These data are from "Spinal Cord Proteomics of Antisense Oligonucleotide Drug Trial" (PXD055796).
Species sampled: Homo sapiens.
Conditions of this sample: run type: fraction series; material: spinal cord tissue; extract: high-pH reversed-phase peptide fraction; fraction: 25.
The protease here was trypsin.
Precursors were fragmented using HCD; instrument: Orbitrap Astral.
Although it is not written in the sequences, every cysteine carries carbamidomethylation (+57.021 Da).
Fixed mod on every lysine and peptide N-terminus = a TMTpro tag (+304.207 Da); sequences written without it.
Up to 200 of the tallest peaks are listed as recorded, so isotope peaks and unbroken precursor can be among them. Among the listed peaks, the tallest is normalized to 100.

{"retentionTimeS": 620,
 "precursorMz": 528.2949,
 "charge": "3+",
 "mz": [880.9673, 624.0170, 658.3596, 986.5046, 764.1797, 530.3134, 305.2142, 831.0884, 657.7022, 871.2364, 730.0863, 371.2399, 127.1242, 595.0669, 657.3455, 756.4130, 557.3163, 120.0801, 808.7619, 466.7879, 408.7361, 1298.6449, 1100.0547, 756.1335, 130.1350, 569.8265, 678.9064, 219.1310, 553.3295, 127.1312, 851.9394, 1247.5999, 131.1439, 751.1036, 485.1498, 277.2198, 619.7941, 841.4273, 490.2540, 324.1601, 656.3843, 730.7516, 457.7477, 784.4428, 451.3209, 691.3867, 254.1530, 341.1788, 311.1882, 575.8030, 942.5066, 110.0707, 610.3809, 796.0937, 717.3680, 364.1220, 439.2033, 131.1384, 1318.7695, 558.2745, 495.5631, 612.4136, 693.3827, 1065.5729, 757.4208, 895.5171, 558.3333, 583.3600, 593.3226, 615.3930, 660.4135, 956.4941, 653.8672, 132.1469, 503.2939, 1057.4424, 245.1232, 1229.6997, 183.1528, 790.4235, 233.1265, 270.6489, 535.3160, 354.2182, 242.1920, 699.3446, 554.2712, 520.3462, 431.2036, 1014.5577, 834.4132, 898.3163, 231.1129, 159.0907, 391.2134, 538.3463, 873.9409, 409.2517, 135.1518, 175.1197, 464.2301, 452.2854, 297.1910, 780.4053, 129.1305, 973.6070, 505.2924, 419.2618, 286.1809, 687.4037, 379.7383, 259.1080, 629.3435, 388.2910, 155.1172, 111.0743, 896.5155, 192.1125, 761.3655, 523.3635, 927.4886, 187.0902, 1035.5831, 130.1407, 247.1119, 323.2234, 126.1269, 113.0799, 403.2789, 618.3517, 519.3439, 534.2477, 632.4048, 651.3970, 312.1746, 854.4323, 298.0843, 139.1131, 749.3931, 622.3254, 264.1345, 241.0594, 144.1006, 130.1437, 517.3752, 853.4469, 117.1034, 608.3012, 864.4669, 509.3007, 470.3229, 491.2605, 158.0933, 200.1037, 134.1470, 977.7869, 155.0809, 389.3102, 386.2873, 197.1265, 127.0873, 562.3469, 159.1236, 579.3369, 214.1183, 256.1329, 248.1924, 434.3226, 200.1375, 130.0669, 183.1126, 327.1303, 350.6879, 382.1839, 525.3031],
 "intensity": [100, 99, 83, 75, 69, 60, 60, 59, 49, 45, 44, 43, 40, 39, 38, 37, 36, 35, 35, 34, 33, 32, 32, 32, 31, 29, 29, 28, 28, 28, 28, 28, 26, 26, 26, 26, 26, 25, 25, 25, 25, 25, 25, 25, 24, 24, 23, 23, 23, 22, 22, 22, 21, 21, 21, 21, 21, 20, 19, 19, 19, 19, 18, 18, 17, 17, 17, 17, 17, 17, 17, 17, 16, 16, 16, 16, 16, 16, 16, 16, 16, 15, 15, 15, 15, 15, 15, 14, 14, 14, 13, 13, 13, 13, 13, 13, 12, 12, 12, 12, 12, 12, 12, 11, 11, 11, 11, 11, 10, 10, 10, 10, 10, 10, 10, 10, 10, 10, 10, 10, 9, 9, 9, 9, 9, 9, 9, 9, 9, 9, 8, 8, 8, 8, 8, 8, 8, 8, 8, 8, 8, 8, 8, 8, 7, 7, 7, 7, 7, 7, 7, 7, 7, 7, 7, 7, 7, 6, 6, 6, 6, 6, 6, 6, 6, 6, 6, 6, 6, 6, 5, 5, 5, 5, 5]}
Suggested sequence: FTM[Oxidation]VQVWPVR
Posterior probability: 0.90
PTMs: oxidation on M3 | Precursor mass error: -2.1 ppm | Explained intensity: 17% | From protein: V-type proton ATPase catalytic subunit A (ATP6V1A, P38606) | Protein positions: 203-212 | Precursor neutral mass: 1581.863 Da | Order taken from the database: M3-V4, P8-V9
Annotated peaks:
imm(F) 120.0801
tag reporter 126.1269
tag reporter 127.1242
tag reporter 127.1312
tag reporter 129.1305
tag reporter 130.1350
tag reporter 130.1407
tag reporter 130.1437
tag reporter 131.1384
tag reporter 131.1439
tag reporter 132.1469
tag reporter 134.1470
tag reporter 135.1518
y1-NH3 158.0933
imm(W) 159.0907
y1 175.1197
y4-NH3^2 270.6489
whole tag 305.2142
y3-NH3 354.2182
y3 371.2399
b1 452.2854
b2-H2O 535.3160
b2 553.3295
y4 557.3163
y5 656.3843
y6 784.4428
b5 927.4886